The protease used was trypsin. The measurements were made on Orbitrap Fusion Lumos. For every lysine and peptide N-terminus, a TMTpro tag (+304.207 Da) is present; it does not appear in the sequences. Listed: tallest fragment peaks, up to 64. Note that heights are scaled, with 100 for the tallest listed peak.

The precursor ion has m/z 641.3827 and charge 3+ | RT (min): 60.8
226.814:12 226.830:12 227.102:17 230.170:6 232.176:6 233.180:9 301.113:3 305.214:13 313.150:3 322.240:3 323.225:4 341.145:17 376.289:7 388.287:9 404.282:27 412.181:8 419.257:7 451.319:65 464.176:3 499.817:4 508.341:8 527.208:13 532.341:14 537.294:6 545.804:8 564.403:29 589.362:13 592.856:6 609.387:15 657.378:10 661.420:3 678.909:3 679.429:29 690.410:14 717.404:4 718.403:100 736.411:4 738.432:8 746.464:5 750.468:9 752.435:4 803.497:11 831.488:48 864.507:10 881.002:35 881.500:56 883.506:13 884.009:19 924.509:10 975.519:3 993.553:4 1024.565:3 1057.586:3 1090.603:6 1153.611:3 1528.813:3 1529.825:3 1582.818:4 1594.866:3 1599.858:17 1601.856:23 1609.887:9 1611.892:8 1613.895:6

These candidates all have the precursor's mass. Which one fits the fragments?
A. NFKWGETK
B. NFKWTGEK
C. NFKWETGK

C (NFKWETGK).

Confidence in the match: 0.99
Identified fragments: 451.319 -> y1 +K | 508.341 -> y2 +G | 609.387 -> y3 +T | 738.432 -> y4 +E | 924.509 -> y5 +W | 678.909 -> y6 2+ +K | 419.257 -> b1 +N | 499.817 -> b3 2+ +FK | 592.856 -> b4 2+ +W | 657.378 -> b5 2+ +E | 736.411 -> b7 2+ +TG | 305.214 -> intact tag
Looks chimeric with: VQGEIPENADLK, 3+, precursor 641.03. Ions: 532.341 -> b2 | 564.403 -> y2 | 589.362 -> b3 | 679.429 -> y3 | 718.403 -> b4 | 750.468 -> y4 | 831.488 -> b5 | 864.507 -> y5 | 993.553 -> y6 | 1057.586 -> b7 | 1090.603 -> y7